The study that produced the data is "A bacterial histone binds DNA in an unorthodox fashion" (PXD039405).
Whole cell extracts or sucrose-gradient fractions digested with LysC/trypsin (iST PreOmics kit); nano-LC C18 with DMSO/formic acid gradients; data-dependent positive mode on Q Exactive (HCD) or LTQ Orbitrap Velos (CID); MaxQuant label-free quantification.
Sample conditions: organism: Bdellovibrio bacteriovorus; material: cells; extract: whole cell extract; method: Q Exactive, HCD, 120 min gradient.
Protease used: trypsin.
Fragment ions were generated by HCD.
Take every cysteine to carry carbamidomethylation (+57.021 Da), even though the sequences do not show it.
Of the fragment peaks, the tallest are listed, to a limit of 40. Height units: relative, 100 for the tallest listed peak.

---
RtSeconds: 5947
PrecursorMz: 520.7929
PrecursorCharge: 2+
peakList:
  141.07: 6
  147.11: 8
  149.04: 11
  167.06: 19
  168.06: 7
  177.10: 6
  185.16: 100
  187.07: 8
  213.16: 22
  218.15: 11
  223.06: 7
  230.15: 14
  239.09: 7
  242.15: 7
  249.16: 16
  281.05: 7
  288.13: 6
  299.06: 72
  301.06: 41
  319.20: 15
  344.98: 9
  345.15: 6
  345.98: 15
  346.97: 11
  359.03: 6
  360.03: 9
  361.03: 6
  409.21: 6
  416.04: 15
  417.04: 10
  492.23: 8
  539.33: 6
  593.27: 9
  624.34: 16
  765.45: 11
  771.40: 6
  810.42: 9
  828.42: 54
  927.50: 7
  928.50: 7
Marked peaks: 218.15 y2 | 319.20 y3 | 624.34 y6 | 771.40 y7 | 828.42 y8 | 927.50 y9 | 213.16 b2 | 810.42 y8-18 | 185.16 a2 | 928.50 y9 M+1
Best candidate: LVGFGTFTKA [confident]
Molecular formula: C50H77N11O13
Monoisotopic mass: 1039.5702 Da
Bonds covered: 6 of 9
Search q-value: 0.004
Cleavage: one end was not made by the enzyme
Stretches of unproven order: G5-F7, K9-A10